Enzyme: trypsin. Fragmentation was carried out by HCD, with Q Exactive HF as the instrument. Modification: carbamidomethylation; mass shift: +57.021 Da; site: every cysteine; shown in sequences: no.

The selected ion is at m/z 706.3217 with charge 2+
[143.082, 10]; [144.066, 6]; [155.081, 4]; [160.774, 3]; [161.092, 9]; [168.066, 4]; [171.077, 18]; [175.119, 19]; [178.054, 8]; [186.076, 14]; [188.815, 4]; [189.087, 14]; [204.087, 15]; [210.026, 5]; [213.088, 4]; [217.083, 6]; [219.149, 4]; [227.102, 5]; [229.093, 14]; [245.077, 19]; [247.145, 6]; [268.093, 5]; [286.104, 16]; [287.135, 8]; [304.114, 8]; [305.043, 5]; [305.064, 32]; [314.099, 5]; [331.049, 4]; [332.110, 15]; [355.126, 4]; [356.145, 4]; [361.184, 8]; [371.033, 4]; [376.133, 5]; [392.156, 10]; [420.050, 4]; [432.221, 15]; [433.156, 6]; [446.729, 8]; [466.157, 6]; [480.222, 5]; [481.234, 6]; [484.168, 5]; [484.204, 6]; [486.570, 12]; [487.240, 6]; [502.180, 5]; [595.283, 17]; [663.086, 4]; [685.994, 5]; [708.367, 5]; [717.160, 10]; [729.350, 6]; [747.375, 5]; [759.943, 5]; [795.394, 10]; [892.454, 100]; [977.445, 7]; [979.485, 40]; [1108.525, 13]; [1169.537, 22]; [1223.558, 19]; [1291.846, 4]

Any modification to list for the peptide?
No, nothing to report.

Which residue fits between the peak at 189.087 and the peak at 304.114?
They sit 115.027 apart, and that matches aspartate (D) (residue mass 115.027).

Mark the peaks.
175.12 (y1); 361.18 (y3); 432.22 (y4); 595.28 (y5); 708.37 (y6); 795.39 (y7); 892.45 (y8); 446.73 (y8 2+); 979.49 (y9); 1108.53 (y10); 1223.56 (y11); 189.09 (b2); 304.11 (b3); 433.16 (b4); 171.08 (b2-H2O); 286.10 (b3-H2O); 502.18 (b5-H2O); 161.09 (a2); 143.08 (internal-AA); 217.08 (internal-TD); 245.08 (internal-DE); 314.10 (internal-DES-H2O); 332.11 (internal-DES)

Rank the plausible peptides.
STDESPSLYAADR
ID confidence: near certain